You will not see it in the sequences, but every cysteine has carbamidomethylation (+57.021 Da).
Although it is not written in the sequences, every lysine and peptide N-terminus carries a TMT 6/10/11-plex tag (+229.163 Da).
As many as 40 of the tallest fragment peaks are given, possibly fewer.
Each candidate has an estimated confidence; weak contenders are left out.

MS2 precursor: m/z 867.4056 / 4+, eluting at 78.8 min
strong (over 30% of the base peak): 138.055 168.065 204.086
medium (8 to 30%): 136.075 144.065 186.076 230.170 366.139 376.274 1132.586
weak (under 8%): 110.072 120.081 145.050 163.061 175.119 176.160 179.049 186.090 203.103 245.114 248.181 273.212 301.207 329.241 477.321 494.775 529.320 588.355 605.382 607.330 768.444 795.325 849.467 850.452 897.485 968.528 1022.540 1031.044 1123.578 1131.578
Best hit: ALDNSSLYAEYQTK, glycosylated (about 1404 Da of glycan, composition uncertain), taking the precursor as the M+2 isotope peak
Posterior probability: 90%
Peak identities: [(136.075, "imm Y"), (138.055, "HexNAc fragment"), (144.065, "HexNAc fragment"), (168.065, "HexNAc-2H2O"), (186.076, "HexNAc-H2O"), (204.086, "HexNAc"), (230.170, "tag ion"), (273.212, "a1"), (301.207, "b1"), (366.139, "HexHexNAc"), (376.274, "y1"), (477.321, "y2"), (529.320, "b3"), (588.355, "y3-NH3"), (605.382, "y3"), (768.444, "y4"), (897.485, "y5"), (968.528, "y6"), (1031.044, "Y0 2+"), (1131.578, "y7"), (1132.586, "Y1 2+")]

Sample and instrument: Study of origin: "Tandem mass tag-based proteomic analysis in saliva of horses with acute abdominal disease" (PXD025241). Sample from Equus caballus. Saliva collected by Salivette; acetone precipitation, DTT reduction, iodoacetamide alkylation, trypsin digestion, TMT 6-plex labelling with pooled internal standard; nano-LC (UltiMate 3000 RSLCnano) with Q Exactive Plus MS/MS. Recorded for this sample: material: saliva; mixed conditions: acute abdominal disease and healthy horses with pooled internal standard. Proteolysis: trypsin. The mass spectrometer used for acquisition was Q Exactive Plus.